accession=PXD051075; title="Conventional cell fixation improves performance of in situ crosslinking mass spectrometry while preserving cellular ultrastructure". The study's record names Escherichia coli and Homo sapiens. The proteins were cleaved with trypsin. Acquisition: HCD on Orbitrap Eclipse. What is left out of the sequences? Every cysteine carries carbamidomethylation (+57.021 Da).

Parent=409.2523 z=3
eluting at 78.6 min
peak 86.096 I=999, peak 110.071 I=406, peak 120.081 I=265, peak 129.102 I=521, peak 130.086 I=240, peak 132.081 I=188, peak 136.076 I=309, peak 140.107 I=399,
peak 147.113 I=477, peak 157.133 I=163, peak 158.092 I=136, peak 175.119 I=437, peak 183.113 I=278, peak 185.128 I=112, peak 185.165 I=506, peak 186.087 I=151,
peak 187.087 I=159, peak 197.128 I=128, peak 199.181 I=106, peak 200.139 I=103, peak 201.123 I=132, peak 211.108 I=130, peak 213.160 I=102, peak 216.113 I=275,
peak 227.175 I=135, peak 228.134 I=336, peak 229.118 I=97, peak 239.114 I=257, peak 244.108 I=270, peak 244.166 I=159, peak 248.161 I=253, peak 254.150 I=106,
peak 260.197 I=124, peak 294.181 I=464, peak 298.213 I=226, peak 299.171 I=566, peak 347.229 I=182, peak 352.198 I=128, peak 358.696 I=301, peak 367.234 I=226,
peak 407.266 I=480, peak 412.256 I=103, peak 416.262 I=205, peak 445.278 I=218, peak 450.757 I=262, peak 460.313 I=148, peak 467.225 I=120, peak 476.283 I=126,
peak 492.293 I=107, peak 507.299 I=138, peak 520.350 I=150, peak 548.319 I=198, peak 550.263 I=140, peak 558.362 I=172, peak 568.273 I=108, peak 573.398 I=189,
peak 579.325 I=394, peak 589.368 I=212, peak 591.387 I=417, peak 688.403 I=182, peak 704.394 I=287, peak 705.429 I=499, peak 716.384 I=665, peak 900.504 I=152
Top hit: LVLK[+56.0262]HYLQR 0.90
Modified residues: propionylation on K4
Chemical formula: C58H96N16O13
Calculated mass: 1224.7343 Da
Mass error: +0.6 ppm
Share of listed intensity explained: 32%
Bond coverage: 6 of 8
Organism: Homo sapiens
Observed mass: 1224.735 Da
Order not shown by the fragments: L1-V2, L7-Q8
Interpreted peaks: imm L/I 86.096; imm H 110.071; imm Y 136.076; y(1)-NH3 158.092; y(1) 175.119; a(2) 185.165; b(2) 213.160; y(5)^2 358.696; y(3) 416.262; y(6)^2 450.757; y(7)^2 507.299; y(8)-NH3^2 548.319; y(4) 579.325; y(5) 716.384; y(6) 900.504